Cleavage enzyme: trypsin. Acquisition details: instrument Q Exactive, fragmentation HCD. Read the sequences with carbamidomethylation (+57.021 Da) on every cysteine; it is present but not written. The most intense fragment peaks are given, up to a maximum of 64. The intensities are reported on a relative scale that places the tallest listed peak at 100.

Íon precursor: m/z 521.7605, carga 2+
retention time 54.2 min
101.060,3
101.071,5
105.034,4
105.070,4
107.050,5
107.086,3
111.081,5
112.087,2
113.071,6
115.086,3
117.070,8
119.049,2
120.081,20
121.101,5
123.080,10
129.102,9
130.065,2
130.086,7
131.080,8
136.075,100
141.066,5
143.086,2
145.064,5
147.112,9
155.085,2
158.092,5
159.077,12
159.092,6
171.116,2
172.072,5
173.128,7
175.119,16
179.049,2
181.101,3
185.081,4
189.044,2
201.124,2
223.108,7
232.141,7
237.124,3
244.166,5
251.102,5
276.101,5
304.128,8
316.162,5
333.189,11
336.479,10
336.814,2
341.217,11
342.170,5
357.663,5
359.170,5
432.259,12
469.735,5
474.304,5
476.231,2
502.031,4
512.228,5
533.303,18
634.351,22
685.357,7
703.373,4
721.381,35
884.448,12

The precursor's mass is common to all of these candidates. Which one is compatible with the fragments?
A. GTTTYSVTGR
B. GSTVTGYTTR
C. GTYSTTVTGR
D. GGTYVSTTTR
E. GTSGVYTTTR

Result: C, GTYSTTVTGR. Count the b and y ions that match: 6 for A, 1 for B, 9 for C, 1 for D and 3 for E.

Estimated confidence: 0.99
Assignments:
136.075 → immonium Y
721.381 → y7
634.351 → y6
533.303 → y5
175.119 → y1
159.077 → b2
432.259 → y4
884.448 → y8
333.189 → y3
304.128 → b3-H2O
131.080 → a2
223.108 → internal YS-CO
173.128 → internal TV-CO
232.141 → y2
158.092 → y1-NH3
251.102 → internal YS
316.162 → y3-NH3
141.066 → b2-H2O
703.373 → y7-H2O
201.124 → internal TV
112.087 → immonium R-NH3